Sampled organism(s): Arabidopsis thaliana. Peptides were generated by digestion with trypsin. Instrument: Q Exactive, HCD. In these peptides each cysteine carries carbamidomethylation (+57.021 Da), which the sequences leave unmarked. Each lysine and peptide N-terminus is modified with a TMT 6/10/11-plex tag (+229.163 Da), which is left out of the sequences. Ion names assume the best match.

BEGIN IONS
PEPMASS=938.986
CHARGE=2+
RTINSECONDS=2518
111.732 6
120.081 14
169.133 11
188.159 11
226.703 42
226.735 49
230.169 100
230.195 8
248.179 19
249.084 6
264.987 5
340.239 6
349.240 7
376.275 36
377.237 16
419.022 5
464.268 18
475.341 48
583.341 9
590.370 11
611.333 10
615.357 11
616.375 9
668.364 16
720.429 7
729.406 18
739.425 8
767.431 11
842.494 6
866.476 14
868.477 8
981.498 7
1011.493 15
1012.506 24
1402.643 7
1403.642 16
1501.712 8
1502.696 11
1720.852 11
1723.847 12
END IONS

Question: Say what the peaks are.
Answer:
m/z 376.275: y1 +K
m/z 475.341: y2 +V
m/z 590.370: y3 +D
m/z 866.476: y5 +FE
m/z 981.498: y6 +D
m/z 377.237: b1 +F
m/z 464.268: b2 +S
m/z 611.333: b3 +F
m/z 668.364: b4 +G
m/z 767.431: b5 +V
m/z 1011.493: b7 +ED
m/z 1402.643: b10 +FED
m/z 1501.712: b11 +V
m/z 349.240: a1
m/z 583.341: a3
m/z 739.425: a5
m/z 120.081: immonium F
m/z 230.169: whole tag
m/z 1502.696: b11 iso1

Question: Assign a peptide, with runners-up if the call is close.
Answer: FSFGVEDFEDVK
Confidence: 99%

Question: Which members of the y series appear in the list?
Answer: y1, y2, y3, y5 and y6.

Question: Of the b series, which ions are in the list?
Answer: b1, b2, b3, b4, b5, b7, b10 and b11.

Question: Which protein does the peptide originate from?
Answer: Cystathionine gamma-synthase 1, chloroplastic (CGS1, P55217), residues 542 to 553; it is shared, with other genes numbering 1.